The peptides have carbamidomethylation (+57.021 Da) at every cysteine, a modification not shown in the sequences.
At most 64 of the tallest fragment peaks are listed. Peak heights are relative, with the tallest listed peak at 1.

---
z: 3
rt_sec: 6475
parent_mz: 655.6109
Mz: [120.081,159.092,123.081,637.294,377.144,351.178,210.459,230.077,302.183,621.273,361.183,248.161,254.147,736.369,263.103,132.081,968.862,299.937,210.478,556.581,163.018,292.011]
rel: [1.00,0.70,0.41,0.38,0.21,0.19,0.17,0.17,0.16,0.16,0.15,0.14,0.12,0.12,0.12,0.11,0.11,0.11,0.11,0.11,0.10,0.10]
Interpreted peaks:
248.161 → y2
621.273 → y5
230.077 → b2
377.144 → b3
263.103 → int DF
120.081 → F immonium
159.092 → W immonium
Plausible peptides:
* NDFIDFGWDSFDEETK: fairly confident, 90%
Mods: none
Precursor mass error: -0.2 ppm
Backbone bonds with an ion: 4 of 15
Precursor neutral mass: 1963.811 Da

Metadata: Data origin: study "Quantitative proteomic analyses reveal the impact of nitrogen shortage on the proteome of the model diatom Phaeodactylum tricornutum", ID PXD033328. The sample originates from Phaeodactylum tricornutum. Conditions of this sample: strain: Pt1 CCMP2561; material: cells; time: 7 days. The proteins had been digested by trypsin. Acquired on Q Exactive HF with HCD.